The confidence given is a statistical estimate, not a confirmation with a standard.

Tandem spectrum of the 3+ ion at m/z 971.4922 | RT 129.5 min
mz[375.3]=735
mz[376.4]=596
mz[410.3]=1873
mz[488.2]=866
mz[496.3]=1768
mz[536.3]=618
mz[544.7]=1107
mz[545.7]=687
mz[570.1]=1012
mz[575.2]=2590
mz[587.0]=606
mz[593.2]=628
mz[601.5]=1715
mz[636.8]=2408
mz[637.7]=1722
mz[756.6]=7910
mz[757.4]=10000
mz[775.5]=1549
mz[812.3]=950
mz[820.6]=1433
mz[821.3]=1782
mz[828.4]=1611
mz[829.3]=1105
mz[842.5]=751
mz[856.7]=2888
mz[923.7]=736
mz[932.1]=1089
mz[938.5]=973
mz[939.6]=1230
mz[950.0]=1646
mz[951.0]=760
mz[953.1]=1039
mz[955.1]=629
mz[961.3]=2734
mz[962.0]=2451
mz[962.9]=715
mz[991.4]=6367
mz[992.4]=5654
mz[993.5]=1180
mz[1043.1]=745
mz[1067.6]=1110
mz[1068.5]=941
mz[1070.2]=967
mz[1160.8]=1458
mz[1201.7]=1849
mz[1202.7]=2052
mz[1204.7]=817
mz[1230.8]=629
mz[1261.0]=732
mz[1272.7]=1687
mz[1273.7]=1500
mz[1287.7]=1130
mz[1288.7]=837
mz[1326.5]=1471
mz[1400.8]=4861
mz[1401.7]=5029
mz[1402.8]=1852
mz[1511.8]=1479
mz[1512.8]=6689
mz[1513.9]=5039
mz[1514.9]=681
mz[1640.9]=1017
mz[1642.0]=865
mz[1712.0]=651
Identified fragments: 375.3 is y3 +LSR, 488.2 is y4 +L, 575.2 is y5 +S, 775.5 is y7 +SL, 938.5 is y8 +Y, 1067.6 is y9 +Q[+0.9840], 1230.8 is y10 +Y, 1287.7 is y11 +G, 1512.8 is y13 +PQ, 757.4 is y13^2, 1640.9 is y14 +Q, 821.3 is y14^2, 1712.0 is y15 +A, 856.7 is y15^2, 961.3 is y17^2 +PI, 1043.1 is y18^2 +Y, 828.4 is b7, 991.4 is b8 +Y, 496.3 is b8^2, 1201.7 is b10 +PI, 601.5 is b10^2, 1272.7 is b11 +A, 1400.8 is b12 +Q, 923.7 is b16^2, 1326.5 is b23^2, 1160.8 is b20-18^2, 829.3 is b7+i, 1068.5 is y9+i, 1273.7 is b11+i, 1288.7 is y11+i, 1401.7 is b12+i, 1513.9 is y13+i, 1642.0 is y14+i
Sequence: [+229.1629]-GGPEGSNYPIAQPQGYQ[+0.9840]YSLSLLSR (confidence 90%)
PTMs: a TMT 6/10/11-plex tag on the N-terminus and deamidation on Q17
Molecular formula: C127[13C]4H199N32[15N]O42
Theoretical neutral mass: 2911.4555 Da
Mass error: -0.2 ppm
Intensity explained: 61%
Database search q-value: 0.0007
Neutral mass: 2911.455 Da
Order not shown by the fragments: G1-N7, P9-I10, P13-Q14, S19-L20, S24-R25

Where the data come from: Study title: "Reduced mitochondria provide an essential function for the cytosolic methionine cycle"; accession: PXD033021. The sample comes from Paratrimastix pyriformis. Sample details: material: cells; tmt channels: differential centrifugation subcellular fractions (LOPIT). The enzyme used for digestion was trypsin. For these measurements the instrument was Orbitrap Fusion and fragmentation was done by CID. Low-resolution MS/MS; allow 0.5 m/z on fragment masses.